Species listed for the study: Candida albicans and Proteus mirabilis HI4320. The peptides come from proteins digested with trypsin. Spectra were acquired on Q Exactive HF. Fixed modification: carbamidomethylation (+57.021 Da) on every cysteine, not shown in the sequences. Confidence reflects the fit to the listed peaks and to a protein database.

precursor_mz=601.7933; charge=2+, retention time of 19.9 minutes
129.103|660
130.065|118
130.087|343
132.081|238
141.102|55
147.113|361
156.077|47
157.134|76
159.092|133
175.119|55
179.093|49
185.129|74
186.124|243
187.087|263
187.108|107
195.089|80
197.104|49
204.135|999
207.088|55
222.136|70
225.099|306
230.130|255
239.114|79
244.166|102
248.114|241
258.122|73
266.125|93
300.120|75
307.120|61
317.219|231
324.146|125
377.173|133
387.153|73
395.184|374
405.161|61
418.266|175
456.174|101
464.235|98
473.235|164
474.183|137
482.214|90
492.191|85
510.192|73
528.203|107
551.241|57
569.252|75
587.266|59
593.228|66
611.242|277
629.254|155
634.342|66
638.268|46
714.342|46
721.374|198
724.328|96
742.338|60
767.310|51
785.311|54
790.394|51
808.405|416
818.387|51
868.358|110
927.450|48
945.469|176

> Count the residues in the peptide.
Residue count: 11.

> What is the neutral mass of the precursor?
That works out to 1201.572 Da: (m/z − 1.00728) × 2.

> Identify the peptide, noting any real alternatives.
- AWHSSSETIGK: 0.99

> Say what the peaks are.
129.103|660 [y1-H2O]
130.065|118 [?]
130.087|343 [y1-NH3]
132.081|238 [?]
141.102|55 [?]
147.113|361 [y1]
156.077|47 [?]
157.134|76 [?]
159.092|133 [imm(W)]
175.119|55 [?]
179.093|49 [?]
185.129|74 [?]
186.124|243 [y2-H2O]
187.087|263 [?]
187.108|107 [y2-NH3]
195.089|80 [?]
197.104|49 [internal-HS-CO]
204.135|999 [y2]
207.088|55 [internal-HS-H2O]
222.136|70 [?]
225.099|306 [internal-HS]
230.130|255 [a2]
239.114|79 [?]
244.166|102 [?]
248.114|241 [?]
258.122|73 [b2]
266.125|93 [?]
300.120|75 [?]
307.120|61 [?]
317.219|231 [y3]
324.146|125 [internal-WH]
377.173|133 [b3-H2O]
387.153|73 [?]
395.184|374 [b3]
405.161|61 [internal-SSET]
418.266|175 [y4]
456.174|101 [?]
464.235|98 [y9-H2O(2+)]
473.235|164 [y9(2+)]
474.183|137 [?]
482.214|90 [b4]
492.191|85 [?]
510.192|73 [?]
528.203|107 [?]
551.241|57 [b5-H2O]
569.252|75 [b5]
587.266|59 [?]
593.228|66 [?]
611.242|277 [?]
629.254|155 [?]
634.342|66 [y6]
638.268|46 [b6-H2O]
714.342|46 [?]
721.374|198 [y7]
724.328|96 [?]
742.338|60 [?]
767.310|51 [b7-H2O]
785.311|54 [?]
790.394|51 [y8-H2O]
808.405|416 [y8]
818.387|51 [?]
868.358|110 [b8-H2O]
927.450|48 [y9-H2O]
945.469|176 [y9]

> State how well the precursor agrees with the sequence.
m/z calculated: 601.7937. Resulting error: -0.6 ppm.